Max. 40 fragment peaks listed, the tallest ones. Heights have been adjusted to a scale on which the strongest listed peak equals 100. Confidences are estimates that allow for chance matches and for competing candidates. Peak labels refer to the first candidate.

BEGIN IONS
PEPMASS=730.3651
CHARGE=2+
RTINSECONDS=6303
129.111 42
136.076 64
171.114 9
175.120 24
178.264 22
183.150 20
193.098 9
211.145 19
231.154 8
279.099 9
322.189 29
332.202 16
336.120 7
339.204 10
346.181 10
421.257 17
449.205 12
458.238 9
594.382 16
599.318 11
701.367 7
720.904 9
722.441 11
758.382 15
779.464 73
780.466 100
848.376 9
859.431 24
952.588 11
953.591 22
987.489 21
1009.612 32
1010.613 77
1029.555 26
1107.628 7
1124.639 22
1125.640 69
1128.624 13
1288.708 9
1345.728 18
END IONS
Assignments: {"175.120": "y1+ +R", "701.367": "y7+", "758.382": "y8+ +G", "859.431": "y9+ +T", "987.489": "y10+ +Q", "599.318": "y12++ +PI"}
Candidate: DFPIQTGGPVESGR
Est. probability: 90%
Mods: none; Theoretical neutral mass: 1458.7103 Da; Mass error: +3.7 ppm; Share of listed intensity explained: 11%; Backbone bonds with an ion: 6 of 13; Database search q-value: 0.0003; Protein's organism: Rhizobium etli; Order not shown by the fragments: D1-F2, P3-I4, G8-G13

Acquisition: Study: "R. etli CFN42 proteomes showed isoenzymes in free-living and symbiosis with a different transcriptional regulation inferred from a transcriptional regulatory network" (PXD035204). Sample species: Rhizobium etli CFN 42. Conditions of this sample: strain: CFN42; material: bacteroids from root nodules; setting: symbiosis with Phaseolus vulgaris; time: 18 days post-inoculation. Proteins were digested with trypsin. Precursors were fragmented using HCD; instrument: LTQ.